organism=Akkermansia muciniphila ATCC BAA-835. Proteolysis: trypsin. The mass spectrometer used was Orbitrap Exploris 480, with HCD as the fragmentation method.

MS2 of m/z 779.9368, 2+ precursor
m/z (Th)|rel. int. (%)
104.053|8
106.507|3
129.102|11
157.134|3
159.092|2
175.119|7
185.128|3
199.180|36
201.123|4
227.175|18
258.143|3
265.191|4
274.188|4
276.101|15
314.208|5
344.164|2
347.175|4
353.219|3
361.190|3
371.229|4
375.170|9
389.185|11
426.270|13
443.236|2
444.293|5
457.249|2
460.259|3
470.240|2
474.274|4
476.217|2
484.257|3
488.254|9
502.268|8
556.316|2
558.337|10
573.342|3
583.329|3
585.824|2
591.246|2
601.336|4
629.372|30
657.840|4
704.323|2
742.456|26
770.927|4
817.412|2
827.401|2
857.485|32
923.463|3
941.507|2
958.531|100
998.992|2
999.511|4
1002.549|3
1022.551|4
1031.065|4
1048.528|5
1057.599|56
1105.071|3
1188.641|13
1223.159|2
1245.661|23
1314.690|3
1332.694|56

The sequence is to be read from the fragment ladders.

Precursor at m/z 779.9368 and 2+, hence neutral mass 1557.859 Da.

y ladder (C-terminus first), start = water + proton (19.018):
y1 175.119: +156.101 = R
y2 274.188: +99.069 = V
y4 444.293: +170.105 = a gap that may be A + V, or G + L/I (this step gives no order)
y5 558.337: +114.044 = N
y6 629.372: +71.035 = A
y7 742.456: +113.084 = L/I
y8 857.485: +115.029 = D
y9 958.531: +101.046 = T
y10 1057.599: +99.068 = V
y11 1188.641: +131.042 = M
y12 1245.661: +57.020 = G
y13 1332.694: +87.033 = S
The last y ion falls 226.17 short of MH+, which corresponds to possibly L/I + L/I

b ions, from the N-terminus, starting at a proton (1.007):
b2 227.175: +226.168 = possibly L/I + L/I
b3 314.208: +87.033 = S
b4 371.229: +57.021 = G
b5 502.268: +131.039 = M
b6 601.336: +99.068 = V
b8 817.412: +216.076 = a gap that may be C + L/I, or D + T, or E + S (this step gives no order)

From these steps alone: [gap 226.168]SGMVTDLAN[gap 170.105]VR. I and L are not distinguished.

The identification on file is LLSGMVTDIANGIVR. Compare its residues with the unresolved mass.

226.168 = LL (calculated 226.168)
170.105 = GI (calculated 170.106)
Peptide mass: 1557.855 Da (calculated).

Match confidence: very strong
Ions assigned:
m/z 175.12: y1
m/z 274.19: y2
m/z 444.29: y4
m/z 558.34: y5
m/z 629.37: y6
m/z 742.46: y7
m/z 857.49: y8
m/z 958.53: y9
m/z 1057.60: y10
m/z 1188.64: y11
m/z 1245.66: y12
m/z 1332.69: y13
m/z 227.18: b2
m/z 314.21: b3
m/z 371.23: b4
m/z 502.27: b5
m/z 601.34: b6
m/z 817.41: b8
m/z 941.51: y9-NH3
m/z 585.82: y11-H2O^2+
m/z 1314.69: y13-H2O
m/z 657.84: y13-H2O^2+
m/z 353.22: b4-H2O
m/z 484.26: b5-H2O
m/z 583.33: b6-H2O
m/z 199.18: a2
m/z 474.27: a5
m/z 573.34: a6
m/z 770.93: parent-H2O^2+
m/z 157.13: IA-CO internal
m/z 185.13: IA internal
m/z 201.12: LS internal
m/z 258.14: LSG internal
m/z 276.10: SGM internal
m/z 375.17: SGMV internal
m/z 389.19: LSGM internal
m/z 104.05: imm M